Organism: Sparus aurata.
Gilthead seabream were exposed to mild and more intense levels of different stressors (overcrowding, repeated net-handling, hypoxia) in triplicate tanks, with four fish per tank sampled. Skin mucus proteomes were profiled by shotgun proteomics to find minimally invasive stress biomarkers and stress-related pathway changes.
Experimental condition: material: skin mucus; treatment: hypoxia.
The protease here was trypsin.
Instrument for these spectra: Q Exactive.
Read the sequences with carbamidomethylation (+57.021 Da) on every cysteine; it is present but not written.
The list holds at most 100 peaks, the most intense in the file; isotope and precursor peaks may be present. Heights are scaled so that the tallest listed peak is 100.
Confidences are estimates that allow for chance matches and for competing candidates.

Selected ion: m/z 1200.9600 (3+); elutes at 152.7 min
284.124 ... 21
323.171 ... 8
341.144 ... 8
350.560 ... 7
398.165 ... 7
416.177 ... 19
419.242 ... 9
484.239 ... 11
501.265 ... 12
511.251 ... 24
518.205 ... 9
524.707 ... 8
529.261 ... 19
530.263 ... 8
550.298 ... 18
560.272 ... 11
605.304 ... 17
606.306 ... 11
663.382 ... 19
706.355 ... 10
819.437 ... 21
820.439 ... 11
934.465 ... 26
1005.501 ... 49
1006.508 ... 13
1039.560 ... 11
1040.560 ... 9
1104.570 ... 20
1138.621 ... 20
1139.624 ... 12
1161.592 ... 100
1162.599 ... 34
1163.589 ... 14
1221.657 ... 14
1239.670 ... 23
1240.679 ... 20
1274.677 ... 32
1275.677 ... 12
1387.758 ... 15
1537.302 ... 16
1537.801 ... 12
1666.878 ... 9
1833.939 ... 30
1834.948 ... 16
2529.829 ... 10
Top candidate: GSAEALPPGAQVLTFQVTPADYLLGVADLTGELMR
Certainty: fairly high
Elemental formula: C161H258N40O51S
Precursor error: +1.0 ppm
Backbone bonds with an ion: 14 of 34
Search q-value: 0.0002
Organism: Sparus aurata
Observed mass: 3599.858 Da
Stretches of unproven order: G1-A5, P7-V17, P19-Y22, G31-E32, L33-R35
What each peak is:
y11 1161.592
y9 1005.501
y11 isotope 1162.599
y12 1274.677
y17 1833.939
y8 934.465
b6-H2O 511.251
y7 819.437
int. PAD 284.124
y10 1104.570
b6 529.261
b5 416.177
int. PPGAQV 550.298
y5 605.304
y17 isotope 1834.948
y13 1387.758
y9 isotope 1006.508
a6 501.265
y12 isotope 1275.677
y7 isotope 820.439
y5 isotope 606.306
int. PADYL 560.272
y6 706.355
b17 1666.878
y3 419.242
int. PPGA 323.171
b6 isotope 530.263
b5-H2O 398.165